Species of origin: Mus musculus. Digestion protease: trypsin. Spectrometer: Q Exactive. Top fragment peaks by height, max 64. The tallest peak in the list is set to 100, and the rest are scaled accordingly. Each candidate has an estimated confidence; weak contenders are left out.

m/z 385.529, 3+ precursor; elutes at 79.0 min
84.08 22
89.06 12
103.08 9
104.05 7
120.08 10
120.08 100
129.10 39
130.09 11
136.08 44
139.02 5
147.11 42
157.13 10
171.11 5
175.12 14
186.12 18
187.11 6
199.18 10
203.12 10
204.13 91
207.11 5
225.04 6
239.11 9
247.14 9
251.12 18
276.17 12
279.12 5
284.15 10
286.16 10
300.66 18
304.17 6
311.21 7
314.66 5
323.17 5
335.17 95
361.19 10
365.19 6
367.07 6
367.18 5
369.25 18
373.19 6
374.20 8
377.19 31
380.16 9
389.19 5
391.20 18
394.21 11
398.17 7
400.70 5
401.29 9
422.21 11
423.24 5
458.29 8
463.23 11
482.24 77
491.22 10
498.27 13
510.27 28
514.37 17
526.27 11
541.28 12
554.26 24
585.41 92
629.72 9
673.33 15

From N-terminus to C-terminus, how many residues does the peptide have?
Residues: 9.

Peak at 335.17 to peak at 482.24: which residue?
The gap amounts to 147.07; the matching residue is phenylalanine (F) at residue mass 147.07.

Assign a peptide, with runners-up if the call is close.
FKFSYFMGK
Estimated probability: 99%

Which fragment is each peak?
imm K-NH3 = 84.08, imm M = 104.05, imm F = 120.08, y1-H2O = 129.10, y1-NH3 = 130.09, imm Y = 136.08, y2-H2O = 186.12, y2-NH3 = 187.11, b3-H2O^2+ = 203.12, y2 = 204.13, b2 = 276.17, y3 = 335.17, internal FSY-H2O = 380.16, internal FSY = 398.17, b3 = 423.24, y4 = 482.24, b4 = 510.27, internal KFSY = 526.27, b5 = 673.33

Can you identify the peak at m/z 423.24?
m/z 423.24, ion b3, the first 3 residues (FKF), charge 1+.